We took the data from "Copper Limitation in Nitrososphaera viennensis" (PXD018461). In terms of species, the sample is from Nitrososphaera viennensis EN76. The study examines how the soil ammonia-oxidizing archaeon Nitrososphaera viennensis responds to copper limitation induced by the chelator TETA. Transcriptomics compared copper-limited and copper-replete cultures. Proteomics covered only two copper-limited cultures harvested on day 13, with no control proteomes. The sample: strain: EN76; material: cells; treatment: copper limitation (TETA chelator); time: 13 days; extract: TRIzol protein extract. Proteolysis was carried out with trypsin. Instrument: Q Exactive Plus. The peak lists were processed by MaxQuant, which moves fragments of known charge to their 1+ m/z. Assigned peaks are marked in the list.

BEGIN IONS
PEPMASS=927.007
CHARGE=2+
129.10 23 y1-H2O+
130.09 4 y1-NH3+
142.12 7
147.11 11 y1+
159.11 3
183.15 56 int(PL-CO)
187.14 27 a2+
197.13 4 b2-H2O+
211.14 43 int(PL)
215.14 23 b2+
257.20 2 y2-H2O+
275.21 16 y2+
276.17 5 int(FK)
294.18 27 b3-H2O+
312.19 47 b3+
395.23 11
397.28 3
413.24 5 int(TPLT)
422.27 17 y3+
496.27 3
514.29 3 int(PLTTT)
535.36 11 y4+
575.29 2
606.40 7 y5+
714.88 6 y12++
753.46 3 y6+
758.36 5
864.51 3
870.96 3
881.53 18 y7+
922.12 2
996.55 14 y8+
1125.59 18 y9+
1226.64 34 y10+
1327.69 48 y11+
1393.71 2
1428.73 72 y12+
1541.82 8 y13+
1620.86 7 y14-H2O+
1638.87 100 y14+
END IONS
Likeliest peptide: ITPLTTTEDQFALFKK (99%)
Mods: none
Matched intensity: 94%
Bond coverage: 14 of 15
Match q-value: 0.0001
Taxon: Nitrososphaera viennensis
Stretches of unproven order: I1-T2